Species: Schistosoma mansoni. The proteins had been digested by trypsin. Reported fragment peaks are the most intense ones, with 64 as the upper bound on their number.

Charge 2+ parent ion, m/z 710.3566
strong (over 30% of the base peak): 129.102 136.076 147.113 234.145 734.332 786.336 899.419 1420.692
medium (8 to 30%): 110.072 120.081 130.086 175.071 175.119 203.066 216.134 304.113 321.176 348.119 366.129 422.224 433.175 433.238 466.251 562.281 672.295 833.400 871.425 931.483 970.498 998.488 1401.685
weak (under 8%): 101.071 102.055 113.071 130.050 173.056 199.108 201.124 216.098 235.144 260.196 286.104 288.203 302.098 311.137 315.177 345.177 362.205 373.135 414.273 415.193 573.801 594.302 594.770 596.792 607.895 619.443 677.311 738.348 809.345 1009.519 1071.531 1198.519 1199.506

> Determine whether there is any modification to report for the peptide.
None.

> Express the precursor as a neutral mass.
1418.699 Da, which is the difference m/z − 1.00728 multiplied by 2.

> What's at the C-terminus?
Lysine (K).

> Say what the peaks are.
102.055: imm(E)
129.102: y1-18
130.086: y1-17
147.113: y1
216.134: y2-18
234.145: y2
321.176: y3
415.193: b3
422.224: y4
672.295: b6
786.336: b7
871.425: a8
899.419: b8
970.498: a9
998.488: b9

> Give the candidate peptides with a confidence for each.
REEAGENLVTSSK
Assignment confidence: 0.99

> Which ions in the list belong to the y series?
y1, y2, y3 and y4.

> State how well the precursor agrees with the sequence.
m/z (calc) = 710.3573; error = -1.0 ppm.

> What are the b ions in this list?
b3, b6, b7, b8 and b9.

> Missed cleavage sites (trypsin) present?
1 missed, following R1.